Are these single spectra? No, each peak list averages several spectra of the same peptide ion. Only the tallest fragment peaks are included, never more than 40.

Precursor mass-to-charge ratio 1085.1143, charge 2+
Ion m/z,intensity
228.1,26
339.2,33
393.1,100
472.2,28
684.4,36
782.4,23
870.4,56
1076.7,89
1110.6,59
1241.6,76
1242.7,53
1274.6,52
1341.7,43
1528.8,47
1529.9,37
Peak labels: y6 at 684.4; y10 at 1110.6; y11 at 1241.6; y14 at 1528.8; b4 at 393.1; y2-18 at 228.1; y11 isotope at 1242.7; y14 isotope at 1529.9
Top candidate: HAALFTSTVMSLLLARPNVK, 0.90
PTMs: none; Share of listed intensity explained: 57%; Backbone bonds with an ion: 5 of 19; Protein's organism: Zea mays

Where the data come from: Sample species: Zea mays. The method of fragmentation was HCD. Expect fragment mass errors of up to 0.5 m/z.